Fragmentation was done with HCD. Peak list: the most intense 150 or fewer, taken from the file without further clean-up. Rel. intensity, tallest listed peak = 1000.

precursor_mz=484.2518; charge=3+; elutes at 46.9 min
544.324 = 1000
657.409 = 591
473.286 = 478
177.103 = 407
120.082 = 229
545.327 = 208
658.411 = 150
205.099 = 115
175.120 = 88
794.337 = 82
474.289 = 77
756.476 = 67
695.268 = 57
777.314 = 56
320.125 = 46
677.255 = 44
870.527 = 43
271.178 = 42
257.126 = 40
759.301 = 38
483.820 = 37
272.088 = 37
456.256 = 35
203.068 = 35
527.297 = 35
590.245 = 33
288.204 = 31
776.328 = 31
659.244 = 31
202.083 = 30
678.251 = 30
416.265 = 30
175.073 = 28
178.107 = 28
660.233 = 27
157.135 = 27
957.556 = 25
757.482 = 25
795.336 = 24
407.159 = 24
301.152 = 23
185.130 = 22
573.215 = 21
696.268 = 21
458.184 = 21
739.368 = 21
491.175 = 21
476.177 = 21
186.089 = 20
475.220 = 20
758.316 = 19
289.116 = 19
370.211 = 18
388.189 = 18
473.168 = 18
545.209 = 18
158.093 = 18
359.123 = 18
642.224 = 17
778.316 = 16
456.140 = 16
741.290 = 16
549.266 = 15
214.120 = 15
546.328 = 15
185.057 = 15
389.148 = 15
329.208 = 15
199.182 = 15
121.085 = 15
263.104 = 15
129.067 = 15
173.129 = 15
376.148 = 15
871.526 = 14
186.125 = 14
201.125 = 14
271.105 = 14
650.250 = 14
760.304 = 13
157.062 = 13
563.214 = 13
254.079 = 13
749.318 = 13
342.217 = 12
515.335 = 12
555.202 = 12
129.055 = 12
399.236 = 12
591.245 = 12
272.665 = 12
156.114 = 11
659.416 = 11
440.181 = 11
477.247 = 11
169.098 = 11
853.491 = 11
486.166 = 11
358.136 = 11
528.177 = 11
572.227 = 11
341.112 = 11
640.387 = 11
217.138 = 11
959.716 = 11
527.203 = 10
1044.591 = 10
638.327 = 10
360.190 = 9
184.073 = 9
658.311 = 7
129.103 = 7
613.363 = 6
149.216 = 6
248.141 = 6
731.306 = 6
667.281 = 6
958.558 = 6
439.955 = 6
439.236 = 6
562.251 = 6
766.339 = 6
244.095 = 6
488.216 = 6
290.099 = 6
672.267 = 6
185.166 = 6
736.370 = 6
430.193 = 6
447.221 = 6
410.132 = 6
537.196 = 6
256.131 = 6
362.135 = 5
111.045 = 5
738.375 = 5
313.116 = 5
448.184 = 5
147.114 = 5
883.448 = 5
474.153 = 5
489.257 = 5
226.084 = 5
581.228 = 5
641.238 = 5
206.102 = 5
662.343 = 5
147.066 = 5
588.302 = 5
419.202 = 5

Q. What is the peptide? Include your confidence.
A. GFDSSSNVLAGQLR [99%]

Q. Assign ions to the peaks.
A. 120.082 -> F immonium, 121.085 -> F immonium isotope, 129.067 -> internal AG, 157.062 -> internal SS-H2O, 157.135 -> internal LA-CO, 158.093 -> y_1-NH3, 175.073 -> internal SS, 175.120 -> y_1, 177.103 -> a_2, 178.107 -> a_2 isotope, 184.073 -> internal SN-H2O, 185.057 -> internal DS-H2O, 185.130 -> internal LA, 186.089 -> internal GQ, 186.125 -> internal NV-CO, 202.083 -> internal SN, 203.068 -> internal DS, 205.099 -> b_2, 206.102 -> b_2 isotope, 214.120 -> internal NV, 257.126 -> internal AGQ, 263.104 -> internal FD, 271.105 -> internal SSN-H2O, 271.178 -> y_2-NH3, 272.088 -> internal DSS-H2O, 272.665 -> y_5++, 288.204 -> y_2, 289.116 -> internal SSN, 290.099 -> internal DSS, 301.152 -> internal SNV, 320.125 -> b_3, 329.208 -> y_6++, 370.211 -> internal LAGQ, 376.148 -> internal SSSN, 389.148 -> b_4-H2O, 399.236 -> y_3-NH3, 407.159 -> b_4, 416.265 -> y_3, 456.256 -> y_4-NH3, 473.286 -> y_4, 474.289 -> y_4 isotope, 476.177 -> b_5-H2O, 527.297 -> y_5-NH3, 544.324 -> y_5, 545.327 -> y_5 isotope, 546.328 -> y_5 2nd isotope, 563.214 -> b_6-H2O, 581.228 -> b_6, 640.387 -> y_6-NH3, 657.409 -> y_6, 658.411 -> y_6 isotope, 659.416 -> y_6 2nd isotope, 677.255 -> b_7-H2O, 695.268 -> b_7, 696.268 -> b_7 isotope, 756.476 -> y_7, 757.482 -> y_7 isotope, 766.339 -> a_8, 776.328 -> b_8-H2O, 777.314 -> b_8-NH3, 778.316 -> b_8-NH3 isotope, 794.337 -> b_8, 795.336 -> b_8 isotope, 853.491 -> y_8-NH3, 870.527 -> y_8, 871.526 -> y_8 isotope, 957.556 -> y_9, 958.558 -> y_9 isotope, 1044.591 -> y_10